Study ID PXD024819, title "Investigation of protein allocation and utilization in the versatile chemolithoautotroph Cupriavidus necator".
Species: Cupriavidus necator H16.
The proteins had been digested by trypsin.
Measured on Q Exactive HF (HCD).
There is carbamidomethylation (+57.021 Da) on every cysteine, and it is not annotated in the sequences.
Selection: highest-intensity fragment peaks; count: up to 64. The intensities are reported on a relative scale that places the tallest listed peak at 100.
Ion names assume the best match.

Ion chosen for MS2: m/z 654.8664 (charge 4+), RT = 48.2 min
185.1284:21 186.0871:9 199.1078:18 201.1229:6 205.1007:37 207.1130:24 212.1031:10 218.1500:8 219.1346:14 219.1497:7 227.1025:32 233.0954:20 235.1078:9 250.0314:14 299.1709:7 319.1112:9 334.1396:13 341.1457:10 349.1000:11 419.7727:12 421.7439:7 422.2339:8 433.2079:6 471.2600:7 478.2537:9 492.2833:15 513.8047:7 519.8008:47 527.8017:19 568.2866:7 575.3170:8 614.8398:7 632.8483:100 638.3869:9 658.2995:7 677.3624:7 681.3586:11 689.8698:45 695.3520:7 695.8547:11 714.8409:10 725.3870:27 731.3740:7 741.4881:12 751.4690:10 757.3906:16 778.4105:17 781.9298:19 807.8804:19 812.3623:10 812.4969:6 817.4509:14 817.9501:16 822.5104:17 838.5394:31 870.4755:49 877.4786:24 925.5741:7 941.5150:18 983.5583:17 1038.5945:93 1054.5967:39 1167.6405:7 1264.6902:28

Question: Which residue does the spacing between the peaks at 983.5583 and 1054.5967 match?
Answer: The match is alanine (A): gap 71.0384, residue mass 71.0371.

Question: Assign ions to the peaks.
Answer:
218.1500 y2
812.4969 y7
1038.5945 y9
519.8008 y9^2
1167.6405 y10
1264.6902 y11
632.8483 y11^2
422.2339 y11^3
689.8698 y12^2
725.3870 y13^2
781.9298 y14^2
817.4509 y15^2
233.0954 b2
757.3906 b7
870.4755 b8
983.5583 b9
492.2833 b9^2
1054.5967 b10
527.8017 b10^2
201.1229 y2-17
575.3170 y10-18^2
681.3586 y12-17^2
205.1007 a2
185.1284 int(LA)
186.0871 int(AN)
199.1078 int(PE-28)
212.1031 int(NP)
227.1025 int(PE)
299.1709 int(LAN)
341.1457 int(NPE)
817.9501 y15^2 M+1

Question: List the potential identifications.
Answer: TMADKPIILALANPEPEIRPEVAK
Probability correct: 0.99